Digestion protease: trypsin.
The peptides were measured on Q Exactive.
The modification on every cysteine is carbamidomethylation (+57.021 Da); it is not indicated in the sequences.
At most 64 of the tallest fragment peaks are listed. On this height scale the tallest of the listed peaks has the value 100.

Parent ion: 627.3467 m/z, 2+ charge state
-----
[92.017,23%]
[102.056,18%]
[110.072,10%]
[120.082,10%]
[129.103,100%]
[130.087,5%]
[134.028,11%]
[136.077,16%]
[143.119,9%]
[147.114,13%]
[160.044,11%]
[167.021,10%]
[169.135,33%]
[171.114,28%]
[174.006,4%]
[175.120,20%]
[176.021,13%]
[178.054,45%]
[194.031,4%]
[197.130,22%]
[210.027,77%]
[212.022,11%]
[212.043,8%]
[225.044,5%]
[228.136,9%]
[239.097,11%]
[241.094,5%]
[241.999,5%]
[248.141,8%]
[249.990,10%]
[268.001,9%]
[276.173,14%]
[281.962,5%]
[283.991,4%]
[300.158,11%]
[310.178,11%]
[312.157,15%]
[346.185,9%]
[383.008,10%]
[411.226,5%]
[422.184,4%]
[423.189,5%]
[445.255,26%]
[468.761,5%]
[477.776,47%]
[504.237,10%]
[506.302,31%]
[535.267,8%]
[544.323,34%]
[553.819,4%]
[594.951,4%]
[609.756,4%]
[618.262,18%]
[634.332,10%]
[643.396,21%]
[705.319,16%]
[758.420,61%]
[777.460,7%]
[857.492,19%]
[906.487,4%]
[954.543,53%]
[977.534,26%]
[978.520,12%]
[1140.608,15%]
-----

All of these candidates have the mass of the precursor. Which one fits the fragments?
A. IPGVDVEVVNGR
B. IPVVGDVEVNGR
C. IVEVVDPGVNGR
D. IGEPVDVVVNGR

Option D: IGEPVDVVVNGR.

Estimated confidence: 99%
Annotation: [(758.420, "y(7)"), (954.543, "y(9)"), (477.776, "y(9)++"), (544.323, "y(5)"), (171.114, "b(2)"), (445.255, "y(4)"), (643.396, "y(6)"), (175.120, "y(1)"), (857.492, "y(8)"), (102.056, "Imm-E"), (1140.608, "y(11)"), (312.157, "internal-PVD"), (300.158, "b(3)"), (346.185, "y(3)"), (143.119, "a(2)"), (411.226, "internal-PVDV")]